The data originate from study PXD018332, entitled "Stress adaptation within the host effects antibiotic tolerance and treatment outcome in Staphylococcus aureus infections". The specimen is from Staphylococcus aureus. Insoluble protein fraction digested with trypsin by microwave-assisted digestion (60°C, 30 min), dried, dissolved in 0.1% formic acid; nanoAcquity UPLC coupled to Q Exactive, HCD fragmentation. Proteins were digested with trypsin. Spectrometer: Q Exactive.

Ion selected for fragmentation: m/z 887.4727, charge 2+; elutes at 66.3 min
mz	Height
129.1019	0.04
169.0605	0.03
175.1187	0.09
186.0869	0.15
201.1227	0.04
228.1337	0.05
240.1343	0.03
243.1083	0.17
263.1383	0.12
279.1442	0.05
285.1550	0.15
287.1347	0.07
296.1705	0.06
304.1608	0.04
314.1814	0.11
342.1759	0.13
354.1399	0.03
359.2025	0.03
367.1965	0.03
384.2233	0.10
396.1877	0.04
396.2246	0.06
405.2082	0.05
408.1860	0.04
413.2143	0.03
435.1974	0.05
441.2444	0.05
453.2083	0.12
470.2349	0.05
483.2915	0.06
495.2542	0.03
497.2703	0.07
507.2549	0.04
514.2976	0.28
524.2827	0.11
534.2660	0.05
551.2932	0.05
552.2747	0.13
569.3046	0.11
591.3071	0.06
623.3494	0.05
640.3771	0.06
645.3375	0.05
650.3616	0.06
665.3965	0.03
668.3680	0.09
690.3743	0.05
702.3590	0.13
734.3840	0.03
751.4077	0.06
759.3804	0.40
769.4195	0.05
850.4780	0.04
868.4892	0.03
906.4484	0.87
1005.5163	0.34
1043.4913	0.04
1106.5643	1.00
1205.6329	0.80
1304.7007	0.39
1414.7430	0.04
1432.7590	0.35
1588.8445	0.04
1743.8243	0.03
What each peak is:
- b2-NH3, 169.0605
- y1, 175.1187
- b2, 186.0869
- internal VT, 201.1227
- internal VQ, 228.1337
- b3, 243.1083
- internal QGV, 285.1550
- y2-NH3, 287.1347
- y2, 304.1608
- a4, 314.1814
- b4, 342.1759
- internal GVQV, 384.2233
- internal QGVQ, 413.2143
- b5-NH3, 453.2083
- b5, 470.2349
- y4-NH3, 497.2703
- y4, 514.2976
- b6-H2O, 551.2932
- b6-NH3, 552.2747
- b6, 569.3046
- a7, 640.3771
- y5, 645.3375
- b7-H2O, 650.3616
- b7, 668.3680
- y6, 702.3590
- b8-H2O, 751.4077
- y7, 759.3804
- b8, 769.4195
- b9-H2O, 850.4780
- b9, 868.4892
- y8, 906.4484
- y9, 1005.5163
- y10, 1106.5643
- y11, 1205.6329
- y12, 1304.7007
- y13-H2O, 1414.7430
- y13, 1432.7590
- y15, 1588.8445
Plausible peptides:
1. GQGVQVVTVFGGMPIER (99%)
Molecular formula: C78H128N22O23S; Monoisotopic mass: 1772.9243 Da; Error: +3.7 ppm; Explained intensity: 84%; Cleavages seen: 14 of 16; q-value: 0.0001; Neutral mass: 1772.931 Da